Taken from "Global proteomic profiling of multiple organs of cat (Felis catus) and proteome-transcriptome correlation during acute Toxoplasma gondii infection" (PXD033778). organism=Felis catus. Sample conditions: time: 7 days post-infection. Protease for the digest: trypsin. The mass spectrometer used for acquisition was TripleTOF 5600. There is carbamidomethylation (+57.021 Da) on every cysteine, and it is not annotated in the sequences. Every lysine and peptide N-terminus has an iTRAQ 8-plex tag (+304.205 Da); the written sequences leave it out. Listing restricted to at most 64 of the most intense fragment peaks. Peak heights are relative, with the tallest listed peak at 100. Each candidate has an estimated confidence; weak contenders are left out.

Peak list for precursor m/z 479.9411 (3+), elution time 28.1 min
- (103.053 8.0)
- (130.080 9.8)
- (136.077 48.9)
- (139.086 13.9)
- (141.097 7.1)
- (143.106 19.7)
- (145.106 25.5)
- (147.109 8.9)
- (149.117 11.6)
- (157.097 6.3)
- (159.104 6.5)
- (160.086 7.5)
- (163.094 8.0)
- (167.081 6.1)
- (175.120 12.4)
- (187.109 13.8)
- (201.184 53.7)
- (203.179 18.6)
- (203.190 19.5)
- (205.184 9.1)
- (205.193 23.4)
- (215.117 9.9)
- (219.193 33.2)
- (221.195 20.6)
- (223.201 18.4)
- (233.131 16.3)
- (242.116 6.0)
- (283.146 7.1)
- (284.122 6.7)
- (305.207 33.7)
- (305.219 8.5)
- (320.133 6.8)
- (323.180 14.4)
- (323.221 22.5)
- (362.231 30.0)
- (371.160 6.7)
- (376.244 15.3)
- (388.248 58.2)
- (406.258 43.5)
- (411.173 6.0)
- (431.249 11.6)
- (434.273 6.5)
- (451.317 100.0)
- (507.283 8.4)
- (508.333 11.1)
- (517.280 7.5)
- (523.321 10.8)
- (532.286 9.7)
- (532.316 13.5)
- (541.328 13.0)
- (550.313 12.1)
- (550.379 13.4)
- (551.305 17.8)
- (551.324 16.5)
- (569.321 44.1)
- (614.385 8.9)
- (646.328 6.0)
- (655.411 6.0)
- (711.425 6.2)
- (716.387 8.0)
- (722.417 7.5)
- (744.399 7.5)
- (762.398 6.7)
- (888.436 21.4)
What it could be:
#1 TYFGDVK (prob. 98%)
PTMs: only the fixed ones | Chemical formula: C53[13C]14H104N14[15N]2O18 | Calculated mass: 1436.8125 Da | Matched intensity: 29% | Backbone bonds with an ion: 5 of 6 | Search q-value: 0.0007 | Protein match: Ectonucleoside triphosphate diphosphohydrolase 1 (ENTPD1, A0ABI7WXF9) | Protein positions: 453-459 | Species: Felis catus | Observed mass: 1436.801 Da | Order not fixed by the main ion series: G4-D5
Identified fragments:
- (103.053 8.0) none
- (130.080 9.8) none
- (136.077 48.9) imm Y
- (139.086 13.9) none
- (141.097 7.1) none
- (143.106 19.7) none
- (145.106 25.5) none
- (147.109 8.9) none
- (149.117 11.6) none
- (157.097 6.3) none
- (159.104 6.5) none
- (160.086 7.5) none
- (163.094 8.0) none
- (167.081 6.1) none
- (175.120 12.4) none
- (187.109 13.8) none
- (201.184 53.7) none
- (203.179 18.6) none
- (203.190 19.5) none
- (205.184 9.1) none
- (205.193 23.4) none
- (215.117 9.9) none
- (219.193 33.2) none
- (221.195 20.6) none
- (223.201 18.4) none
- (233.131 16.3) none
- (242.116 6.0) none
- (283.146 7.1) none
- (284.122 6.7) none
- (305.207 33.7) none
- (305.219 8.5) none
- (320.133 6.8) none
- (323.180 14.4) none
- (323.221 22.5) none
- (362.231 30.0) none
- (371.160 6.7) none
- (376.244 15.3) none
- (388.248 58.2) none
- (406.258 43.5) b1
- (411.173 6.0) none
- (431.249 11.6) none
- (434.273 6.5) none
- (451.317 100.0) y1
- (507.283 8.4) none
- (508.333 11.1) none
- (517.280 7.5) none
- (523.321 10.8) none
- (532.286 9.7) none
- (532.316 13.5) none
- (541.328 13.0) a2
- (550.313 12.1) none
- (550.379 13.4) y2
- (551.305 17.8) b2-H2O
- (551.324 16.5) none
- (569.321 44.1) b2
- (614.385 8.9) none
- (646.328 6.0) none
- (655.411 6.0) none
- (711.425 6.2) none
- (716.387 8.0) b3
- (722.417 7.5) none
- (744.399 7.5) none
- (762.398 6.7) none
- (888.436 21.4) b5